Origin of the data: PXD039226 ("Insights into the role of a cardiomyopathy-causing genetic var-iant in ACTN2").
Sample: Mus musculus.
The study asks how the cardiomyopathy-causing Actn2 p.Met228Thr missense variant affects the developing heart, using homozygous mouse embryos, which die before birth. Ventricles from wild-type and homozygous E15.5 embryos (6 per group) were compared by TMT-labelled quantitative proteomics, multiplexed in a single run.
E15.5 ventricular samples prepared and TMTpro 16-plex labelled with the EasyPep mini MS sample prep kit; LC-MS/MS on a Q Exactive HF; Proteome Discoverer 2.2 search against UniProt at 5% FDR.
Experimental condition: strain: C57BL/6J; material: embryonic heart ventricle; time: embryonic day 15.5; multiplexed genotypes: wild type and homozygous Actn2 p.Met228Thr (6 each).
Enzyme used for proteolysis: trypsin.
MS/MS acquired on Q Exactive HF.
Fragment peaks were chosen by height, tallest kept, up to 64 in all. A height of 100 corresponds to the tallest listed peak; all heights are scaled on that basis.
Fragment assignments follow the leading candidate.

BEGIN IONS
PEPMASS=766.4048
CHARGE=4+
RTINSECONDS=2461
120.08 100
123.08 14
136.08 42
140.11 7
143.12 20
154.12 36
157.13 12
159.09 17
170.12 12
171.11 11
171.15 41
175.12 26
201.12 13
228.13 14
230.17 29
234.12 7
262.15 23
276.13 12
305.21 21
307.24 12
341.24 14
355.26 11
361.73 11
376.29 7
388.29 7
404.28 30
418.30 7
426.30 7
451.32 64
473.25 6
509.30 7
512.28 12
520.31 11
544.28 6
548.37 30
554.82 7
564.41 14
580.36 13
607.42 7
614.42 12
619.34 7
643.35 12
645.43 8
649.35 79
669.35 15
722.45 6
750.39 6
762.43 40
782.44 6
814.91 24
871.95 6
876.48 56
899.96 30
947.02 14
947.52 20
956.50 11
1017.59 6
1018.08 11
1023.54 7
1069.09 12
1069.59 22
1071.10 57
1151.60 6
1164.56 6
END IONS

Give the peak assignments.
451.32 -> y1 +K(tmtpro) | 607.42 -> y2 +R | 722.45 -> y3 +D | 361.73 -> y3^2 | 554.82 -> y7^2 | 619.34 -> y8^2 +E | 750.39 -> y10^2 +FD | 814.91 -> y11^2 +E | 899.96 -> y13^2 +GI | 956.50 -> y14^2 +L | 520.31 -> b2 +(tmtpro)-NT | 649.35 -> b3 +E | 762.43 -> b4 +I | 876.48 -> b5 +N | 1023.54 -> b6 +F | 1151.60 -> b7 +Q | 120.08 -> imm(F) | 305.21 -> whole tag

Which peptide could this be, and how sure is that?
(tmtpro)-NTEINFQLGIEFDEVTADDRK(tmtpro), probability 0.99

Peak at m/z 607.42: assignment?
m/z 607.42, ion y2, the last 2 residues (RK), charge 1+.

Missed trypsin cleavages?
The peptide has 1, after R20.